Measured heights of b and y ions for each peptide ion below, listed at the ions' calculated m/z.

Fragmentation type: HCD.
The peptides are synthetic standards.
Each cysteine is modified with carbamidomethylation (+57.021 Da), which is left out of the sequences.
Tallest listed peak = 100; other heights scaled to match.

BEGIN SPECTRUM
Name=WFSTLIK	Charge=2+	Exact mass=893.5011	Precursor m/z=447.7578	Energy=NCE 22
| m/z (Th) | Abundance [%] | label |
| --- | --- | --- |
| 147.113 | 16 | y1 |
| 260.197 | 5 | y2 |
| 334.155 | 20 | b2 |
| 373.281 | 1 | y3 |
| 421.187 | 1 | b3 |
| 474.329 | 7 | y4 |
| 561.361 | 100 | y5 |
| 635.319 | 1 | b5 |
| 708.429 | 77 | y6 |
END SPECTRUM

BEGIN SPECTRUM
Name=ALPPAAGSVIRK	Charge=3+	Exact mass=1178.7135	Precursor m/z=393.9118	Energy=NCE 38
| m/z (Th) | Abundance [%] | label |
| --- | --- | --- |
| 147.113 | 10 | y1 |
| 185.128 | 21 | b2 |
| 208.653 | 2 | y3++ |
| 258.187 | 2 | y4++ |
| 301.703 | 2 | y5++ |
| 303.214 | 13 | y2 |
| 330.214 | 4 | y6++ |
| 365.732 | 9 | y7++ |
| 401.251 | 9 | y8++ |
| 416.298 | 45 | y3 |
| 449.777 | 36 | y9++ |
| 450.271 | 17 | b5 |
| 498.303 | 11 | y10++ |
| 515.366 | 16 | y4 |
| 659.420 | 53 | y6 |
| 730.457 | 96 | y7 |
| 801.494 | 100 | y8 |
| 898.547 | 55 | y9 |
END SPECTRUM

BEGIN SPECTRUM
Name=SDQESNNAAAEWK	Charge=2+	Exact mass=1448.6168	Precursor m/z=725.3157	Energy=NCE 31
| m/z (Th) | Abundance [%] | label |
| --- | --- | --- |
| 147.113 | 22 | y1 |
| 203.066 | 31 | b2 |
| 331.125 | 29 | b3 |
| 333.192 | 70 | y2 |
| 460.167 | 18 | b4 |
| 462.235 | 27 | y3 |
| 533.272 | 48 | y4 |
| 547.199 | 4 | b5 |
| 604.309 | 44 | y5 |
| 624.286 | 3 | y11++ |
| 675.346 | 30 | y6 |
| 789.389 | 25 | y7 |
| 846.322 | 4 | b8 |
| 903.432 | 35 | y8 |
| 917.360 | 1 | b9 |
| 990.464 | 100 | y9 |
| 1119.506 | 51 | y10 |
| 1247.565 | 4 | y11 |
END SPECTRUM

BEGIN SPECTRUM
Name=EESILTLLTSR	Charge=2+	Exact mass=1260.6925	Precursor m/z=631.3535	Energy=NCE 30
| m/z (Th) | Abundance [%] | label |
| --- | --- | --- |
| 175.119 | 2 | y1 |
| 259.092 | 19 | b2 |
| 262.151 | 8 | y2 |
| 346.124 | 16 | b3 |
| 363.199 | 24 | y3 |
| 402.253 | 2 | y7++ |
| 459.209 | 5 | b4 |
| 476.283 | 32 | y4 |
| 589.367 | 35 | y5 |
| 690.414 | 98 | y6 |
| 803.499 | 100 | y7 |
| 916.583 | 15 | y8 |
| 1003.615 | 42 | y9 |
END SPECTRUM

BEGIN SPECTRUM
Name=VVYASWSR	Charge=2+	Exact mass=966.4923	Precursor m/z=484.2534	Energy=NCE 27
| m/z (Th) | Abundance [%] | label |
| --- | --- | --- |
| 175.119 | 4 | y1 |
| 199.144 | 32 | b2 |
| 262.151 | 2 | y2 |
| 362.207 | 4 | b3 |
| 385.185 | 6 | y6++ |
| 448.230 | 4 | y3 |
| 535.262 | 21 | y4 |
| 606.299 | 25 | y5 |
| 769.363 | 100 | y6 |
| 868.431 | 6 | y7 |
END SPECTRUM

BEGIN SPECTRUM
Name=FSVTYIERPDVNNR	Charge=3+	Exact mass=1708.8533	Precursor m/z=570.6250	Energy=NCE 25
| m/z (Th) | Abundance [%] | label |
| --- | --- | --- |
| 235.108 | 19 | b2 |
| 334.176 | 2 | b3 |
| 435.224 | 4 | b4 |
| 435.731 | 3 | y7++ |
| 500.252 | 8 | y8++ |
| 502.273 | 3 | y4 |
| 556.794 | 21 | y9++ |
| 638.326 | 47 | y10++ |
| 688.849 | 100 | y11++ |
| 714.353 | 3 | y6 |
| 738.384 | 73 | y12++ |
| 781.900 | 46 | y13++ |
END SPECTRUM

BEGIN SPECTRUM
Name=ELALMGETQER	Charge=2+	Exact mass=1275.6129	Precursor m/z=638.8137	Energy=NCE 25
| m/z (Th) | Abundance [%] | label |
| --- | --- | --- |
| 175.119 | 67 | y1 |
| 243.134 | 22 | b2 |
| 304.162 | 8 | y2 |
| 314.171 | 43 | b3 |
| 425.690 | 5 | y7++ |
| 427.255 | 15 | b4 |
| 432.220 | 2 | y3 |
| 482.232 | 8 | y8++ |
| 517.750 | 8 | y9++ |
| 533.268 | 12 | y4 |
| 558.296 | 8 | b5 |
| 662.310 | 10 | y5 |
| 719.332 | 100 | y6 |
| 744.360 | 10 | b7 |
| 845.407 | 20 | b8 |
| 850.372 | 67 | y7 |
| 963.456 | 27 | y8 |
| 1034.494 | 22 | y9 |
END SPECTRUM

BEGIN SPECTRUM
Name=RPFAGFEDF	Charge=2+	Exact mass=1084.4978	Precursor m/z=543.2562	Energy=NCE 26
| m/z (Th) | Abundance [%] | label |
| --- | --- | --- |
| 166.086 | 96 | y1 |
| 254.161 | 14 | b2 |
| 281.113 | 94 | y2 |
| 338.682 | 6 | b6++ |
| 401.230 | 11 | b3 |
| 403.203 | 16 | b7++ |
| 410.156 | 7 | y3 |
| 460.717 | 47 | b8++ |
| 472.267 | 17 | b4 |
| 529.288 | 26 | b5 |
| 557.224 | 2 | y4 |
| 614.246 | 1 | y5 |
| 676.357 | 54 | b6 |
| 685.283 | 2 | y6 |
| 805.399 | 100 | b7 |
| 832.351 | 2 | y7 |
| 920.426 | 98 | b8 |
END SPECTRUM